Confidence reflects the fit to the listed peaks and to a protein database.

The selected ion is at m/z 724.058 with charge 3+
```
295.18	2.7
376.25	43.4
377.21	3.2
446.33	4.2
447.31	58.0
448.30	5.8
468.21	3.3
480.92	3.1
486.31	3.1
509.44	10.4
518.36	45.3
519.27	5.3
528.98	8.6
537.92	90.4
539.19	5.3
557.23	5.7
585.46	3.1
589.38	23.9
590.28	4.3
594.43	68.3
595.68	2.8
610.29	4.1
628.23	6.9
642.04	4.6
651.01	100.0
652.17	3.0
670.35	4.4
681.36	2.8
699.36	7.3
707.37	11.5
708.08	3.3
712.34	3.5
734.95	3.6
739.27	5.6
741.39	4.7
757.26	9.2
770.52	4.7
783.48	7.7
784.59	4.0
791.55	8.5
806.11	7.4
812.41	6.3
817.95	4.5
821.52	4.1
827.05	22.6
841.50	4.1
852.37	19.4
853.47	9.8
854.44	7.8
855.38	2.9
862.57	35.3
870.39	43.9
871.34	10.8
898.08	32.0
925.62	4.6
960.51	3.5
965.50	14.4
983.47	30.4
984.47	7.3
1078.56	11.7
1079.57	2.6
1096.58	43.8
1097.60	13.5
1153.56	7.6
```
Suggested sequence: SYDYDLIIIGGGSGGLAAAK(tmt) - 99%
Modified residues: a TMT 6/10/11-plex tag on K20; Theoretical neutral mass: 2169.1520 Da; Matched intensity: 86%; Bonds covered: 11 of 19; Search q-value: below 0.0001; Source protein: Thioredoxin reductase 1, cytoplasmic (TXNRD1, Q16881); Residues: 160-179; Species: Homo sapiens; Order not fixed by the main ion series: S1-Y4, D5-L6, G11-G15
Fragment assignments:
```
295.18	2.7 <y4^2>
376.25	43.4 <y1>
377.21	3.2 <y1 iso1>
446.33	4.2 <n/a>
447.31	58.0 <y2>
448.30	5.8 <y2 iso1>
468.21	3.3 <n/a>
480.92	3.1 <n/a>
486.31	3.1 <n/a>
509.44	10.4 <y10^2>
518.36	45.3 <y3>
519.27	5.3 <y3 iso1>
528.98	8.6 <y11-H2O^2>
537.92	90.4 <y11^2>
539.19	5.3 <n/a>
557.23	5.7 <n/a>
585.46	3.1 <n/a>
589.38	23.9 <y4>
590.28	4.3 <y4 iso1>
594.43	68.3 <y12^2>
595.68	2.8 <n/a>
610.29	4.1 <n/a>
628.23	6.9 <n/a>
642.04	4.6 <n/a>
651.01	100.0 <y13^2>
652.17	3.0 <n/a>
670.35	4.4 <n/a>
681.36	2.8 <n/a>
699.36	7.3 <n/a>
707.37	11.5 <y14^2>
708.08	3.3 <n/a>
712.34	3.5 <n/a>
734.95	3.6 <b15^2>
739.27	5.6 <b6-H2O>
741.39	4.7 <n/a>
757.26	9.2 <b6>
770.52	4.7 <n/a>
783.48	7.7 <n/a>
784.59	4.0 <n/a>
791.55	8.5 <b16^2>
806.11	7.4 <n/a>
812.41	6.3 <n/a>
817.95	4.5 <b17-H2O^2>
821.52	4.1 <y16^2>
827.05	22.6 <b17^2>
841.50	4.1 <n/a>
852.37	19.4 <b7-H2O>
853.47	9.8 <b7-H2O iso1>
854.44	7.8 <n/a>
855.38	2.9 <n/a>
862.57	35.3 <b18^2>
870.39	43.9 <b7>
871.34	10.8 <b7 iso1>
898.08	32.0 <b19^2>
925.62	4.6 <n/a>
960.51	3.5 <n/a>
965.50	14.4 <b8-H2O>
983.47	30.4 <b8>
984.47	7.3 <b8 iso1>
1078.56	11.7 <b9-H2O>
1079.57	2.6 <b9-H2O iso1>
1096.58	43.8 <b9>
1097.60	13.5 <b9 iso1>
1153.56	7.6 <b10>
```

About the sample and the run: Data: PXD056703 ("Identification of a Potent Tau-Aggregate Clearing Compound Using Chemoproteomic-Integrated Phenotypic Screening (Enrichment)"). The material is from Homo sapiens. Conditions of this sample: strain: SH-SY5Y; material: cell lysate; extract: streptavidin enrichment of probe-labelled proteins. The digesting enzyme was trypsin. Which instrument and fragmentation? Orbitrap Fusion Lumos and CID. Fragment tolerance: 0.5 m/z.